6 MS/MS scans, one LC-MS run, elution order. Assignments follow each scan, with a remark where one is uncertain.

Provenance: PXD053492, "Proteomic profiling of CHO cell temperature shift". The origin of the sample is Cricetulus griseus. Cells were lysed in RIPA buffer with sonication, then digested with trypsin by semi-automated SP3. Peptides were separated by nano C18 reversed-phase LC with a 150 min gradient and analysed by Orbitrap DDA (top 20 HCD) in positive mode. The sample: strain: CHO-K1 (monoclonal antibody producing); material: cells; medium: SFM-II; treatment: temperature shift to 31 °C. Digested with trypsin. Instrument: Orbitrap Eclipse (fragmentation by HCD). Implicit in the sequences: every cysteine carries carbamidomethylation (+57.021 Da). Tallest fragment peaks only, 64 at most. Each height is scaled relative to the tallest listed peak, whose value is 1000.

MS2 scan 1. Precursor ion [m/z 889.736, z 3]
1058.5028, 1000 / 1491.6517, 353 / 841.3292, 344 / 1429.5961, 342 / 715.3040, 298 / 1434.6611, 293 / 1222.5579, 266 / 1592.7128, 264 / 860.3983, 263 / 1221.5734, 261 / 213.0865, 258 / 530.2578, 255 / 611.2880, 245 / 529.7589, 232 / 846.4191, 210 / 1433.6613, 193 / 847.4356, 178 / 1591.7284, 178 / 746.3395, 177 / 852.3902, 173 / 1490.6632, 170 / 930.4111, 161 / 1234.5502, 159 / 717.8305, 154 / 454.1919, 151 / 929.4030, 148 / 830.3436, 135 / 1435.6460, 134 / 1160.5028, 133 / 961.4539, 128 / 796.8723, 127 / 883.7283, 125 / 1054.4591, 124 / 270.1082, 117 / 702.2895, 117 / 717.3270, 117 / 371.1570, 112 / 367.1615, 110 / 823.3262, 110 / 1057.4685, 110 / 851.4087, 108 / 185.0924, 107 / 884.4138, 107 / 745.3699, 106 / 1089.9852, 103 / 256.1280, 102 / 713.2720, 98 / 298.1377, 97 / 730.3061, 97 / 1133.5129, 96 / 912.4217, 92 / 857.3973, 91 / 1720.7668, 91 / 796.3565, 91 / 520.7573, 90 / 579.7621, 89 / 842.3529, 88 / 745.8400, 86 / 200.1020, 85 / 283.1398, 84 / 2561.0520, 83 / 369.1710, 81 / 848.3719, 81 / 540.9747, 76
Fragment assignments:
m/z 185.0924: internal PD-CO
m/z 200.1020: b2
m/z 213.0865: internal PD
m/z 256.1280: internal TGP
m/z 270.1082: internal GPD
m/z 283.1398: b3-H2O
m/z 371.1570: internal TGPD
m/z 520.7573: y10-H2O(2+)
m/z 529.7589: y10(2+)
m/z 530.2578: y10(2+) iso1
m/z 611.2880: y11(2+)
m/z 702.2895: b7-H2O
m/z 717.3270: y13(2+)
m/z 717.8305: y13(2+) iso1
m/z 745.3699: y7
m/z 745.8400: y14(2+)
m/z 796.3565: y15(2+)
m/z 830.3436: b8-H2O
m/z 846.4191: y8
m/z 848.3719: b8
m/z 852.3902: y16-NH3(2+)
m/z 883.7283: prec-H2O(3+)
m/z 929.4030: b9-H2O
m/z 930.4111: b9-NH3
m/z 961.4539: y9
m/z 1054.4591: y19(2+)
m/z 1058.5028: y10
m/z 1089.9852: y20(2+)
m/z 1133.5129: y21(2+)
m/z 1160.5028: b11-NH3
m/z 1221.5734: y11
m/z 1234.5502: b12
m/z 1429.5961: b14-NH3
m/z 1433.6613: y13
m/z 1434.6611: y13 iso1
m/z 1490.6632: y14
m/z 1591.7284: y15
m/z 1720.7668: y16
Ranking: {"QATTSACQVQ[Deamidated]TGPDYPDTSSHSSLK": "50%", "QATTSACQVQTGPDYPDTSSHSSLK picked at isotope +1": "35%", "another sequence or form": "15%"}
Neutral mass: 2666.186 Da

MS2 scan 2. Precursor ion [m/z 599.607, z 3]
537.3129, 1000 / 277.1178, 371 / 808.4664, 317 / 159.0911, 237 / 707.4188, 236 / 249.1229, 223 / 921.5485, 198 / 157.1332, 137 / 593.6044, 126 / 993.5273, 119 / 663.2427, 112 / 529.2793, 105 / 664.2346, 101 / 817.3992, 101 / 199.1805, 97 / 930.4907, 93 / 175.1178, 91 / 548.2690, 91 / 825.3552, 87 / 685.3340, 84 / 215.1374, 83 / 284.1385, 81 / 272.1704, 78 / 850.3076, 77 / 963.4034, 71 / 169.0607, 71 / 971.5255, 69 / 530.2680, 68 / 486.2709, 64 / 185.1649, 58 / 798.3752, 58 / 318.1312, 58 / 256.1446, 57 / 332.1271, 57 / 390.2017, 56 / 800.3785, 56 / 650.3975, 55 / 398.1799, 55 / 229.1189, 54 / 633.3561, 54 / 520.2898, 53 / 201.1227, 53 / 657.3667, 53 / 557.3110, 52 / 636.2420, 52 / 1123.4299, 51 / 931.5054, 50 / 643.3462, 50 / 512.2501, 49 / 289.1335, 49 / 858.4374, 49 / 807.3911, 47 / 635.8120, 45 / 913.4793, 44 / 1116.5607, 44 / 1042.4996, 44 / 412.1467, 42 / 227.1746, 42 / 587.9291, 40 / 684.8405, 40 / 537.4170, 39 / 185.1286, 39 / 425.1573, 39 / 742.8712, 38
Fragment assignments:
m/z 159.0911: imm W
m/z 169.0607: b2-NH3
m/z 229.1189: y2-NH3
m/z 332.1271: b6-H2O(2+)
m/z 398.1799: internal PWN
m/z 412.1467: b4-H2O
m/z 512.2501: y4-NH3
m/z 529.2793: y4
m/z 593.6044: prec-H2O(3+)
m/z 657.3667: y5
m/z 663.2427: b6-H2O
m/z 664.2346: b6-NH3
m/z 800.3785: y6-NH3
m/z 817.3992: y6
m/z 850.3076: b7-NH3
m/z 930.4907: y7
m/z 963.4034: b8-NH3
m/z 1116.5607: y8
m/z 1123.4299: b9-NH3
Ranking: {"QGEDNHWICKPWNL": "90%"}
Share of listed intensity explained: 25% | Neutral mass: 1795.799 Da | Peptide ends: one end was not made by the enzyme

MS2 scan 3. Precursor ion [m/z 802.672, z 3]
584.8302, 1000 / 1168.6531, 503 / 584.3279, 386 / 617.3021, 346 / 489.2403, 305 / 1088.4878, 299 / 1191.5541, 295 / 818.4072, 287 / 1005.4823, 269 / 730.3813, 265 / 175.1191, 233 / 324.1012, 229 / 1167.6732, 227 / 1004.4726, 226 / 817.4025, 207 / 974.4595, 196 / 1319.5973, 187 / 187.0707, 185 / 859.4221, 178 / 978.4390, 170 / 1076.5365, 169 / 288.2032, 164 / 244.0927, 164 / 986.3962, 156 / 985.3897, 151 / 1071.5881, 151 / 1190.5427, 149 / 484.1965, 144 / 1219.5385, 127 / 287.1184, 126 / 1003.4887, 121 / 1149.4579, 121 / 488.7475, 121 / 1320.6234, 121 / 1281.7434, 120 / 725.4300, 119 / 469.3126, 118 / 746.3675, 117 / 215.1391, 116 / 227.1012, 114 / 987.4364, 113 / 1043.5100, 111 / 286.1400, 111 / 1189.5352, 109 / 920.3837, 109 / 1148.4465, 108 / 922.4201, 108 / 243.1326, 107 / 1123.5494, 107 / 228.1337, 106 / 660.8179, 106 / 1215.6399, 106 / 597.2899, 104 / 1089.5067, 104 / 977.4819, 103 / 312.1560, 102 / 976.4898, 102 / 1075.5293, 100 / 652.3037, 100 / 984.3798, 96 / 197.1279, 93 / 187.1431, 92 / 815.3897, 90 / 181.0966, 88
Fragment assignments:
m/z 175.1191: y1
m/z 286.1400: internal GDL
m/z 312.1560: b3-H2O
m/z 484.1965: b5-H2O
m/z 489.2403: y4
m/z 597.2899: b6-H2O
m/z 617.3021: y5
m/z 730.3813: y6
m/z 815.3897: b8
m/z 859.4221: y7
m/z 974.4595: y8
m/z 1088.4878: y9
m/z 1219.5385: y10
Ranking: {"ETVGDLEAM[Oxidation]NE[Dehydrated]MNDELQENAR": "35%", "ETVGD[Dehydrated]LEAM[Oxidation]NEMNDELQENAR": "20%", "ET[Dehydrated]VGDLEAM[Oxidation]NEMNDELQENAR": "10%", "ETVGDLE[Dehydrated]AM[Oxidation]NEMNDELQENAR": "10%", "another sequence or form": "25%"}
Neutral mass: 2404.994 Da

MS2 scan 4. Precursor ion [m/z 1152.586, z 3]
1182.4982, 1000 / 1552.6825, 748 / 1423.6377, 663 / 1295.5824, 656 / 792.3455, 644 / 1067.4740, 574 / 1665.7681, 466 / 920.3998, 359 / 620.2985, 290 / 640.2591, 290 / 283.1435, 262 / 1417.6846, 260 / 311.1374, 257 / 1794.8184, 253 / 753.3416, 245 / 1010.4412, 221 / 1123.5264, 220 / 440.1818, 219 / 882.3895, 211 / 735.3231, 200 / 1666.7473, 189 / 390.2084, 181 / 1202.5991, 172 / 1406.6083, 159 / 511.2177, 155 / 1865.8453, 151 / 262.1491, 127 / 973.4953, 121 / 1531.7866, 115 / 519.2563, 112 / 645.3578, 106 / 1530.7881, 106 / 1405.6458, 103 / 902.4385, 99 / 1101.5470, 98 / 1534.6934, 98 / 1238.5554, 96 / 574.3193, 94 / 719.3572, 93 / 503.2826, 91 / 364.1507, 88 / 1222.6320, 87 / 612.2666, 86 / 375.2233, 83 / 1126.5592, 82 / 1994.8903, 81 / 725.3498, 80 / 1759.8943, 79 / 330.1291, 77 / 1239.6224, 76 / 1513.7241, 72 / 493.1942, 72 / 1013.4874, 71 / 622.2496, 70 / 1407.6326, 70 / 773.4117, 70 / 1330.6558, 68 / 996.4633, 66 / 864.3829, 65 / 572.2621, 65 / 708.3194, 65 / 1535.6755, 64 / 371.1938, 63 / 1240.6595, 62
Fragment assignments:
m/z 375.2233: y3
m/z 503.2826: y4
m/z 574.3193: y5
m/z 645.3578: y6
m/z 719.3572: b12-H2O(2+)
m/z 773.4117: y7
m/z 973.4953: y9
m/z 996.4633: b8-NH3
m/z 1013.4874: b8
m/z 1101.5470: y10
m/z 1126.5592: b9
m/z 1202.5991: y11
m/z 1222.6320: b10-NH3
m/z 1330.6558: y12
m/z 1417.6846: y13
m/z 1513.7241: y14-NH3
m/z 1530.7881: y14
m/z 1531.7866: y14 iso1
m/z 1759.8943: y16
Ranking: {"QQLQEKEELIN[Deamidated]TLQTQLSQTQAEQAAQLDK": "25%", "QQLQEKEELINTLQTQLSQTQAEQAAQLDK picked at isotope +1": "25%", "QQLQEKEELINTLQ[Deamidated]TQLSQTQAEQAAQLDK": "10%", "QQ[Deamidated]LQEKEELINTLQTQLSQTQAEQAAQLDK": "10%", "another sequence or form": "30%"}
Neutral mass: 3454.736 Da

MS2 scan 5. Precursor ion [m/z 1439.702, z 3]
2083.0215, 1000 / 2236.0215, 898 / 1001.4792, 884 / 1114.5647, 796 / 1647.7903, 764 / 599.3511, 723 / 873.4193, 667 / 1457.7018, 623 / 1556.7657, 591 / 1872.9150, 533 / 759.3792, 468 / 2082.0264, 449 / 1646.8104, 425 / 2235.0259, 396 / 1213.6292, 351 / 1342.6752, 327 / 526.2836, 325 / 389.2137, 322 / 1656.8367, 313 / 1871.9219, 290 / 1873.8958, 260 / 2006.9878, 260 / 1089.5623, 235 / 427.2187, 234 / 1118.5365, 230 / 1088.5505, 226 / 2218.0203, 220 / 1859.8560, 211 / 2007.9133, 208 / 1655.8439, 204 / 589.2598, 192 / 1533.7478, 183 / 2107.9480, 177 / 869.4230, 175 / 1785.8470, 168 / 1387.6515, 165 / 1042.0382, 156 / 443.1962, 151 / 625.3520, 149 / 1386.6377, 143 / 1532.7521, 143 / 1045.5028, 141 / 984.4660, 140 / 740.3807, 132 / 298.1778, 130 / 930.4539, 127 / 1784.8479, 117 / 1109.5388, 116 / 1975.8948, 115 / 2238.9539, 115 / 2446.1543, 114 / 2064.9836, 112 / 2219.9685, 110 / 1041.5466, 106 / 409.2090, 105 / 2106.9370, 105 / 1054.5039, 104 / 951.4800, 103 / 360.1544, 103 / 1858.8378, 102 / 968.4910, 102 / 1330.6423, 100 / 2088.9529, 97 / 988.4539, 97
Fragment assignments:
m/z 298.1778: internal PIS
m/z 360.1544: internal PDF
m/z 389.2137: y3
m/z 427.2187: internal PISE
m/z 526.2836: internal PISEV
m/z 589.2598: internal PDFTQ
m/z 599.3511: y5
m/z 625.3520: internal PISEVV
m/z 759.3792: y6
m/z 873.4193: y7
m/z 951.4800: b8
m/z 984.4660: y8-NH3
m/z 1001.4792: y8
m/z 1041.5466: y18(2+)
m/z 1045.5028: b18-H2O(2+)
m/z 1054.5039: b18(2+)
m/z 1088.5505: b9
m/z 1089.5623: b9 iso1
m/z 1114.5647: y9
m/z 1118.5365: b19(2+)
m/z 1213.6292: y10
m/z 1342.6752: y11
m/z 1457.7018: y12
m/z 1532.7521: b13
m/z 1533.7478: b13 iso1
m/z 1556.7657: y13
m/z 1647.7903: b14
m/z 1655.8439: y14
m/z 1656.8367: y14 iso1
m/z 1859.8560: b16
m/z 1871.9219: y16
m/z 1872.9150: y16 iso1
m/z 2082.0264: y18
m/z 2083.0215: y18 iso1
m/z 2107.9480: b18
m/z 2218.0203: b19-H2O
m/z 2236.0215: b19
m/z 2446.1543: b21
Ranking: {"FLGPEIFFHPEFAN[Deamidated]PDFTQPISEVVDEVIQNCPIDVR": "80%", "FLGPEIFFHPEFANPDFTQPISEVVDEVIQNCPIDVR picked at isotope +1": "10%"}
Neutral mass: 4316.084 Da

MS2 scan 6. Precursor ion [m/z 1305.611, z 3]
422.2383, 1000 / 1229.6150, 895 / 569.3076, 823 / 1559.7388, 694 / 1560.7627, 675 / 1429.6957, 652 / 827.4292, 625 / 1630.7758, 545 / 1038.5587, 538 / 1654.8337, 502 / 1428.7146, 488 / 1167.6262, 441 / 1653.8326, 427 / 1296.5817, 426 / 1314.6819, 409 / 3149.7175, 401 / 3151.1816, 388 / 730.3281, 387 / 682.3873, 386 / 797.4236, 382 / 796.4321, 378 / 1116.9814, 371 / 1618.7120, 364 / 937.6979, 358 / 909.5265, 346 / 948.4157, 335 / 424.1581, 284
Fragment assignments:
m/z 422.2383: y3
m/z 569.3076: y4
m/z 682.3873: y5
m/z 796.4321: y6
m/z 909.5265: y7
m/z 948.4157: b7
m/z 1038.5587: y8
m/z 1167.6262: y9
m/z 1314.6819: y10
m/z 1428.7146: y11
m/z 1559.7388: y12
m/z 1618.7120: b13
m/z 1630.7758: y13
Ranking: {"FWNELEEAQQTELYMELQAMNFEELNLFFQK picked at isotope +2": "85%", "another sequence or form": "15%"}
Share of listed intensity explained: 50% | Neutral mass: 3913.811 Da (M+2 peak)